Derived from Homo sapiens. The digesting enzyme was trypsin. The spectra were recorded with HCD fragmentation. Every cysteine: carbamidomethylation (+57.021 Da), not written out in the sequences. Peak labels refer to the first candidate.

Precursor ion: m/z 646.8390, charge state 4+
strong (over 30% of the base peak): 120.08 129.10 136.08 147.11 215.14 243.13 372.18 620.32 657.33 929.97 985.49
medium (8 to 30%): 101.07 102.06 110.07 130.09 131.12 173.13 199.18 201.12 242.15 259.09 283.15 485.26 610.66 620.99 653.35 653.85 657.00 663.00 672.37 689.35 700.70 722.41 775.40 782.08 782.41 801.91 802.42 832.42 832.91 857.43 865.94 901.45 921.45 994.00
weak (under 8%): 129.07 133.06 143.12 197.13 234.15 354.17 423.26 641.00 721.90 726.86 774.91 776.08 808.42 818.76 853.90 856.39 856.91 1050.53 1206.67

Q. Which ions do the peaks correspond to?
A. y1 +K at 147.11 | y3 +YL at 423.26 | y10 at 1206.67 | y11^2 +H at 672.37 | y12^2 +V at 721.90 | y13^2 +C at 801.91 | y14^2 +Q at 865.94 | y15^2 +A at 901.45 | y16^2 +G at 929.97 | y16^3 at 620.32 | y17^2 +Q at 994.00 | y17^3 at 663.00 | y18^2 +I at 1050.53 | y18^3 at 700.70 | b2 +LE at 243.13 | b3 +E at 372.18 | b4 +L at 485.26 | y1-H2O at 129.10 | y1-NH3 at 130.09 | y14-NH3^2 at 857.43 | y16-NH3^2 at 921.45 | y17-NH3^2 at 985.49 | b3-H2O at 354.17 | a2 at 215.14 | int GA at 129.07 | int IQ at 242.15 | int EE at 259.09 | imm Q at 101.07 | imm E at 102.06 | imm H at 110.07 | imm F at 120.08 | imm Y at 136.08 | y13^2+i at 802.42

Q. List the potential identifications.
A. LEELIQGAQCVHSPRFPAQYLK (prob. 99%)